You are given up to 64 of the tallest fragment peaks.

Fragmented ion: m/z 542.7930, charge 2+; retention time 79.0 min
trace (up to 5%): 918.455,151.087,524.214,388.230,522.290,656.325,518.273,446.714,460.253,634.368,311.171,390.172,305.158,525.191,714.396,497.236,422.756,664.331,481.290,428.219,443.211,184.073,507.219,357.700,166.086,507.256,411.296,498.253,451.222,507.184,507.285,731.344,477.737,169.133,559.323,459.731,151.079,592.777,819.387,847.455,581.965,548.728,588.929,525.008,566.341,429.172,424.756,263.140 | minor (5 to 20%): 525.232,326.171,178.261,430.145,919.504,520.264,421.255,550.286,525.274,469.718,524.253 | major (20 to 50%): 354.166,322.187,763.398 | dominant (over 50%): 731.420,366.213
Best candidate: (pyro)-QEIPVNVRF
Confidence: almost certain, 99%
Modifications: cyclisation to pyroglutamate on the N-terminus
Elemental formula: C50H77N13O14
Mass error: +0.1 ppm
Cleavages seen: 7 of 8
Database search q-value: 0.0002
From protein: Cytosolic non-specific dipeptidase (CNDP2, Q96KP4)
Location: 152-160
Species: Homo sapiens
Neutral mass: 1083.571 Da
Order taken from the database: Q1-E2
Explained peaks:
731.420  y6
366.213  y6^2+
354.166  b3
322.187  y2
763.398  b7
326.171  a3
919.504  b8
421.255  y3
550.286  b5
522.290  a5
518.273  y4-17
460.253  b8^2+
634.368  y5
311.171  internal PVN
305.158  y2-17
714.396  y6-17
422.756  y7^2+
664.331  b6
357.700  y6-17^2+
166.086  y1
451.222  b4
566.341  internal PVNVR

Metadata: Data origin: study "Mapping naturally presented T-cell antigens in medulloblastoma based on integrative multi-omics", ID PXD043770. Organism of origin: Homo sapiens. Recorded for this sample: material: brain tumor tissue; clinical group: medulloblastoma; extract: HLA class I immunoprecipitation (W6/32). Protease digestion: not performed. Mass spectrometer Orbitrap Fusion Lumos, fragmentation CID.